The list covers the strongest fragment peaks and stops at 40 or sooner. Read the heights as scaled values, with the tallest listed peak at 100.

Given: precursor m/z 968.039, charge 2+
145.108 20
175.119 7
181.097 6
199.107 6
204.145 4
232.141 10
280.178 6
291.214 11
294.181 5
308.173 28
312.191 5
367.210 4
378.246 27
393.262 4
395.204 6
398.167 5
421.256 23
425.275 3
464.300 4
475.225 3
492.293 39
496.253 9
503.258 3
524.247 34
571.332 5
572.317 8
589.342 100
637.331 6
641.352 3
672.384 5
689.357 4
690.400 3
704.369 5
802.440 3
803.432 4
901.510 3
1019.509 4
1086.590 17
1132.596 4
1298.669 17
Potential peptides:
  (+144.10)-YLAPTILTDVDPNSK(+144.10) [99%]
PTMs: an iTRAQ 4-plex tag on the N-terminus and an iTRAQ 4-plex tag on K15; Chemical formula: C82[13C]6H143N19[15N]2O27; Calculated mass: 1934.0604 Da; Share of listed intensity explained: 71%; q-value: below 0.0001; Precursor neutral mass: 1934.063 Da
Marked peaks:
589.342 → b_4
492.293 → b_3
308.173 → b_1
378.246 → y_2
421.256 → b_2
145.108 → tag ion
291.214 → y_1
572.317 → y_4-17
280.178 → a_1
181.097 → int PT-18
199.107 → int PT
294.181 → int PTI-18
312.191 → int PTI
672.384 → b_5-18
571.332 → b_4-18
704.369 → y_5
464.300 → a_3
1019.509 → y_8
803.432 → y_6
393.262 → a_2
1132.596 → y_9
690.400 → b_5
641.352 → int PTILTD
425.275 → int PTIL

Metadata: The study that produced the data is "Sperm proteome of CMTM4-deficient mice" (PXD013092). Sample: Mus musculus. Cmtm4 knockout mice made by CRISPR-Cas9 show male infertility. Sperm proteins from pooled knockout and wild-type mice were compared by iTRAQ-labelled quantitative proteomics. The sample: material: sperm; itraq mix: Cmtm4 knockout and wild type. The enzyme used for digestion was trypsin. Data acquired on Q Exactive.